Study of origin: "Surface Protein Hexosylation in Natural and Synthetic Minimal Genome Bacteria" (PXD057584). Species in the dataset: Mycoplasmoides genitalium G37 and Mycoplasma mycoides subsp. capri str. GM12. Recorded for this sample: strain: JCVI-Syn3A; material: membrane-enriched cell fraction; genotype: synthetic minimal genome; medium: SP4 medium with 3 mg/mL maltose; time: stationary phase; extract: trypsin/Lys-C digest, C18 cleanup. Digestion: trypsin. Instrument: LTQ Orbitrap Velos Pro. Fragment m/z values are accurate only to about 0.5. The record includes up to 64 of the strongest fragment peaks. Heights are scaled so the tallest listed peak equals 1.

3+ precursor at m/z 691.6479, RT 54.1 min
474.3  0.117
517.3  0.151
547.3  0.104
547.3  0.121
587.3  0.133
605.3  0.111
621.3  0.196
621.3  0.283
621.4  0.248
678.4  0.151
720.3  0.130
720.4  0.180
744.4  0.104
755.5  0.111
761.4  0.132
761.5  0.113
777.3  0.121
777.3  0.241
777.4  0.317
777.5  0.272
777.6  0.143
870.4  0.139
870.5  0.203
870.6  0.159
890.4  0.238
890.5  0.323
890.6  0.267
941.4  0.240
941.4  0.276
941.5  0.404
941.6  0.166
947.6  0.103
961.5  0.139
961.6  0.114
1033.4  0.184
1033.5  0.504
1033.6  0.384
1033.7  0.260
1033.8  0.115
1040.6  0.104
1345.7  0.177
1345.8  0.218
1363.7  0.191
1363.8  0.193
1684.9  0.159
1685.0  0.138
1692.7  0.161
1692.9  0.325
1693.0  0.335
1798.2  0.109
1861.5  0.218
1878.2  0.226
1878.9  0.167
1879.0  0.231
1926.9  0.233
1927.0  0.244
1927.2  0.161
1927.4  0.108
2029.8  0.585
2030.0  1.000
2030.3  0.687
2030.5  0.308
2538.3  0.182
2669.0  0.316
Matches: {"[+57.0215]-HWSSEQEVYDTHQIEK": "tentative, 60%", "H[+57.0215]WSSEQEVYDTHQIEK": "speculative, 15%"}
Measured neutral mass: 2071.922 Da
Ions assigned, assuming the first: 755.5 -> y6; 870.5 -> y7; 1033.5 -> y8; 1693.0 -> y14; 1878.9 -> y15; 941.5 -> b7; 1040.6 -> b8; 1684.9 -> b13; 1927.0 -> b15; 890.5 -> b14-H2O(2+); 517.3 -> y4 or y8(2+)